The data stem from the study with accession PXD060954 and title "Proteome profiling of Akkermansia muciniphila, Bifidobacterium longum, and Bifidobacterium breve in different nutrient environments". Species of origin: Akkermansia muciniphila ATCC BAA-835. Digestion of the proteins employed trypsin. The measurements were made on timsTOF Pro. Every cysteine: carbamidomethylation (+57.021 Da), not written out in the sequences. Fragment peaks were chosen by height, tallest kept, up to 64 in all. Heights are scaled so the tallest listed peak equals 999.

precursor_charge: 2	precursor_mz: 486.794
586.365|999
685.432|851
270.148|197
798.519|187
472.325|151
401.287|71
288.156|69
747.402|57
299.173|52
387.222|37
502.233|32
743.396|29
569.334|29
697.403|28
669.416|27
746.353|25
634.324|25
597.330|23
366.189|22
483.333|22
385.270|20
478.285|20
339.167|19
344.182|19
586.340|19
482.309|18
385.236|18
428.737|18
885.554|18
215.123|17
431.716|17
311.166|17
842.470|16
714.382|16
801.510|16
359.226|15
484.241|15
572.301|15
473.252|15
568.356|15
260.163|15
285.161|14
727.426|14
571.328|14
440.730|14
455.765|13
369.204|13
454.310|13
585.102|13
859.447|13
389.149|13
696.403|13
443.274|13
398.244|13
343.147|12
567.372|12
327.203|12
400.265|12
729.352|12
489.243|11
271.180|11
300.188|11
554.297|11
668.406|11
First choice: SSLVNAILR 0.99
Monoisotopic mass: 971.5764 Da | Explained intensity: 79% | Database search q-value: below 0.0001 | Organism: Akkermansia muciniphila | Neutral mass: 971.573 Da | Order not shown by the fragments: I7-R9
Assignments:
586.365|999 y5
685.432|851 y6
270.148|197 b3-H2O
798.519|187 y7
472.325|151 y4
401.287|71 y3
288.156|69 b3
747.402|57 ?
299.173|52 NAI internal
387.222|37 b4
502.233|32 ?
743.396|29 ?
569.334|29 y5-NH3
697.403|28 ?
669.416|27 ?
746.353|25 ?
634.324|25 ?
597.330|23 ?
366.189|22 ?
483.333|22 ?
385.270|20 ?
478.285|20 parent-NH3++
339.167|19 ?
344.182|19 ?
586.340|19 ?
482.309|18 ?
385.236|18 ?
428.737|18 ?
885.554|18 y8
215.123|17 ?
431.716|17 ?
311.166|17 ?
842.470|16 ?
714.382|16 ?
801.510|16 ?
359.226|15 a4
484.241|15 b5-NH3
572.301|15 b6
473.252|15 ?
568.356|15 ?
260.163|15 a3
285.161|14 ?
727.426|14 ?
571.328|14 ?
440.730|14 ?
455.765|13 ?
369.204|13 ?
454.310|13 y4-H2O
585.102|13 ?
859.447|13 ?
389.149|13 ?
696.403|13 ?
443.274|13 y8++
398.244|13 ?
343.147|12 ?
567.372|12 ?
327.203|12 LVN internal
400.265|12 ?
729.352|12 ?
489.243|11 ?
271.180|11 y2-NH3
300.188|11 ?
554.297|11 b6-H2O
668.406|11 y6-NH3